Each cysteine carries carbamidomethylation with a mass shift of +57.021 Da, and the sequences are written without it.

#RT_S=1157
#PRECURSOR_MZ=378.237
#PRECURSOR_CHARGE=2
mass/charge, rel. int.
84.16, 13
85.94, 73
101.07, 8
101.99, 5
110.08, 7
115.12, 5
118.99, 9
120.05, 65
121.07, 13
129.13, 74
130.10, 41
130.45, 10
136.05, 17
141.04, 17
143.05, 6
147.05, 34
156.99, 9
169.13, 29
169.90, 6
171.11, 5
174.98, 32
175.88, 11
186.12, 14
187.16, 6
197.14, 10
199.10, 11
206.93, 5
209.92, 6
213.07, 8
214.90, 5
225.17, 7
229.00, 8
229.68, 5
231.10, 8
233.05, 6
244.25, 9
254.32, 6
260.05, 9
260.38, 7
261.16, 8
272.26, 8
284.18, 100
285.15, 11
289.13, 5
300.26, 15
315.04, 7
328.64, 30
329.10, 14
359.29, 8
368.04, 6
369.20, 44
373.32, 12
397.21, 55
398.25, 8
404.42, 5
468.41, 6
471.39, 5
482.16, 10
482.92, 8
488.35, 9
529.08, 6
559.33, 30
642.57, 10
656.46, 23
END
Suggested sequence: VPADLLK, 90%; or VLAIDPK, 5%
Modifications: none; Calculated mass: 754.4589 Da; Intensity explained: 33%; Bonds covered: 6 of 6; Neutral mass: 754.459 Da; Order not shown by the fragments: none
Marked peaks, assuming the first: y1-H2O = 129.13 | Imm-L/I = 85.94 | p-H2O 2+ = 369.20 | y1 = 147.05 | y5 = 559.33 | a2 = 169.13 | y6 = 656.46 | y3 = 373.32 | b2 = 197.14 | y4 = 488.35 | y2 = 260.05 | y4-NH3 = 471.39

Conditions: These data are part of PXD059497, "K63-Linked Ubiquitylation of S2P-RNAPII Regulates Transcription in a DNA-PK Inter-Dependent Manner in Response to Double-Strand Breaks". Sample species: Homo sapiens. Conditions of this sample: strain: U2OS; material: cell lysate immunoprecipitate; treatment: neocarzinostatin; time: 2 h; antibody: S2P-RNAPII; extract: immunoprecipitation, on-bead digestion. Digestion enzyme: trypsin. The mass spectrometer used was Orbitrap Fusion Lumos, with HCD as the fragmentation method. Low-resolution MS/MS; allow 0.5 m/z on fragment masses.